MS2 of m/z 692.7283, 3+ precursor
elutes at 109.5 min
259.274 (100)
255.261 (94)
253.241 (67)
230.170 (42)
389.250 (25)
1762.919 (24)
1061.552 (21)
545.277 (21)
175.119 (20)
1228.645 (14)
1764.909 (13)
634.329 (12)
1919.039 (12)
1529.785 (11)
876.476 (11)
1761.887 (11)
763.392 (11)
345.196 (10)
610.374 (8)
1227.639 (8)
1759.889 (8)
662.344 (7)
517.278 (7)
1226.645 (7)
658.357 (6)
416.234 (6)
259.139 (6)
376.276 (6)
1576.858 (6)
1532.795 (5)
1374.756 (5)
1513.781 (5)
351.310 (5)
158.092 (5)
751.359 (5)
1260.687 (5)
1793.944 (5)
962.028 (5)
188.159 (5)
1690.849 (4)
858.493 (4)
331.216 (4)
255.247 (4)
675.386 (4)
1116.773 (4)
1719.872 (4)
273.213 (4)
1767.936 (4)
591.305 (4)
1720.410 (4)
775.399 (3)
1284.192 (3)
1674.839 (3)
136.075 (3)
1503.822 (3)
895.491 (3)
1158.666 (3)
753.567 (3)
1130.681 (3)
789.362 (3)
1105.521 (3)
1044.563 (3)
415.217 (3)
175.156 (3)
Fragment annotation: cleaved tag = 230.170, y3 = 389.250, y10 = 1061.552, b3 = 545.277, y1 = 175.119, y8 = 876.476, y7 = 763.392, b1 = 345.196, y6 = 662.344, a3 = 517.278, b4 = 658.357, b2 = 416.234, y2-NH3 = 259.139, y1-NH3 = 158.092, y5 = 591.305
Plausible peptides: {"(+229.16)-DAEIK(+229.16)GQLTASDLTR": 0.99}
Modifications: a TMT 6/10/11-plex tag on the N-terminus and a TMT 6/10/11-plex tag on K5 | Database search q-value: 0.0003 | Protein: MD-2-related lipid-recognition domain-containing protein (MGAL_10B057999, A0A8B6HSA5) | Protein positions: 331-345 | Organism: Mytilus galloprovincialis | Residues whose order the peaks leave open: G6-Q7, S11-D12, L13-T14

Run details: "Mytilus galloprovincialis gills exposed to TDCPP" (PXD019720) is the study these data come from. Source species: Mytilus galloprovincialis. Conditions of this sample: run type: fraction series; material: gills; mixed conditions: control, solvent control (acetone) and TDCPP 10 µg/L at 7 and 28 days; extract: high pH reversed-phase peptide fraction; fraction: fraction 4. Peptides were produced with trypsin as the protease. Source instrument: LTQ Orbitrap Elite.